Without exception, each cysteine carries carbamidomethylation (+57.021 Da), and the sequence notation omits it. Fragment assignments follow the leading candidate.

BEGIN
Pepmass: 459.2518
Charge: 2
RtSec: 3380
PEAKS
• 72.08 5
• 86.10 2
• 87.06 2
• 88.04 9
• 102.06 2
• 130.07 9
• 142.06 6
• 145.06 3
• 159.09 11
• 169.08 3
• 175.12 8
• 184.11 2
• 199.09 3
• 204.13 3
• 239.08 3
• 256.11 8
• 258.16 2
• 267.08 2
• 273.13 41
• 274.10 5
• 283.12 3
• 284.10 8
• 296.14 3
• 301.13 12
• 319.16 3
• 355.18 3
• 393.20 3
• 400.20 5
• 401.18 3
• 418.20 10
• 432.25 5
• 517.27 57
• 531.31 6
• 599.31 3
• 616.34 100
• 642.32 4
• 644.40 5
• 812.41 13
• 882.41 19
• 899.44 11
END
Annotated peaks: [(204.13, "y2"), (319.16, "y3"), (432.25, "y4"), (531.31, "y5"), (644.40, "y6"), (145.06, "b2"), (274.10, "b3"), (72.08, "immonium V"), (86.10, "immonium L/I"), (88.04, "immonium D"), (102.06, "immonium E")]
Peptide: SGELVLDGK [high, 90%]
Elemental formula: C39H68N10O15 | Mass error: +2.7 ppm | Backbone bonds with an ion: 6 of 8 | Neutral mass: 916.489 Da
Probable co-eluting peptide: NWVVNER, 2+, precursor 458.74. Ions: y1 175.12, b2 301.13, b3 400.20, y3 418.20, y4 517.27, y5 616.34

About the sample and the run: The material is from Salmonella enterica subsp. enterica serovar Typhimurium str. 14028S. The peptides come from proteins digested with trypsin. MS used: Q Exactive.